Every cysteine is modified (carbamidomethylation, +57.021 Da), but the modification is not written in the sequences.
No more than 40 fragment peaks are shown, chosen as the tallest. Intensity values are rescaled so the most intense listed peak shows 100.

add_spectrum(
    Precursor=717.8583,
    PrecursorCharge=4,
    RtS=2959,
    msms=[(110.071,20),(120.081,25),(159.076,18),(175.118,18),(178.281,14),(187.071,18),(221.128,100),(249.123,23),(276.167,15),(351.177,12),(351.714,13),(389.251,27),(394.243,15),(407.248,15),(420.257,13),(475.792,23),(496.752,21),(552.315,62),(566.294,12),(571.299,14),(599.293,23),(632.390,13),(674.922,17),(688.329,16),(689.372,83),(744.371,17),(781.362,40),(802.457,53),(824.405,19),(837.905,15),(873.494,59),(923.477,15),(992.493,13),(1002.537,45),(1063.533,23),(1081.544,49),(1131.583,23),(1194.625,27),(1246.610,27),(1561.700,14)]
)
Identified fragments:
y1 +R 175.118
y2 +T 276.167
y3 +L 389.251
y4 +Y 552.315
y5 +H 689.372
y6 +L 802.457
y7 +A 873.494
y8 +E 1002.537
y9 +E 1131.583
y9++ 566.294
y10 +D 1246.610
y11++ +E 688.329
y13 +GE 1561.700
y13++ 781.362
y14++ +L 837.905
b2 +TF 249.123
b5 +VNH 599.293
b7 +PQ 824.405
b8 +V 923.477
b10 +SA 1081.544
b11 +L 1194.625
b9-H2O 992.493
b9-H2O++ 496.752
b10-H2O 1063.533
a2 221.128
a5 571.299
int SA 159.076
int GE 187.071
int VNH 351.177
immonium H 110.071
immonium F 120.081
Sequences that fit:
1) TFVNHPQVSALLGEEDEEALHYLTR 99%
Mods: none
Formula: C127H194N34O42
Precursor mass error: -1.7 ppm
Explained intensity: 87%
Cleavages seen: 18 of 24
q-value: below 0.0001
Stretches of unproven order: T1-F2, V3-H5, P6-Q7, S9-A10, G13-E14

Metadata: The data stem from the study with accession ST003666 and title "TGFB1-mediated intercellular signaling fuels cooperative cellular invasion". Material from Homo sapiens was analysed. Conditioned media from leader and follower cultures; label-free LC-MS/MS proteomics on Orbitrap Fusion Lumos, searched against human UniProtKB/Swiss-Prot. Sample conditions: material: conditioned medium; strain: leader subpopulation. enzyme=trypsin. The instrument in this experiment was Thermo Orbitrap Fusion Lumos Tribrid; ions were fragmented by HCD.